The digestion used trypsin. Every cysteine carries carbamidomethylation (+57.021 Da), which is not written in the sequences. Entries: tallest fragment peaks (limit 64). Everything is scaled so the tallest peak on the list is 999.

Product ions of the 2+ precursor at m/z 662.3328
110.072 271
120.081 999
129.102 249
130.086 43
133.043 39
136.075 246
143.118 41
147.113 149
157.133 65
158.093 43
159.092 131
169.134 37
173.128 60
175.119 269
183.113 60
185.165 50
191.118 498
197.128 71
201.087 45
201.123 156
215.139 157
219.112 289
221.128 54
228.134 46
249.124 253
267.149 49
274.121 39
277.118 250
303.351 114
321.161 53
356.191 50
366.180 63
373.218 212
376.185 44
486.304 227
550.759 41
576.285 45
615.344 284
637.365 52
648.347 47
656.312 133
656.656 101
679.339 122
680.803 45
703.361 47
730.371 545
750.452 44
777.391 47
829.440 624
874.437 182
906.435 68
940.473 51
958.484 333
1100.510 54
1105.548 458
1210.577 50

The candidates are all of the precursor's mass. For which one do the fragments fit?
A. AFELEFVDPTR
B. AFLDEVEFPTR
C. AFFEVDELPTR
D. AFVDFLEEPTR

The answer is C, AFFEVDELPTR.

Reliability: secure, 99%
Peak assignments: 120.081 imm F | 158.093 y1-NH3 | 175.119 y1 | 191.118 a2 | 219.112 b2 | 249.124 internal-FE-CO | 277.118 internal-FE | 356.191 y3-NH3 | 366.180 b3 | 373.218 y3 | 376.185 internal-FEV | 486.304 y4 | 576.285 b5-H2O | 615.344 y5 | 730.371 y6 | 829.440 y7 | 940.473 y8-H2O | 958.484 y8 | 1105.548 y9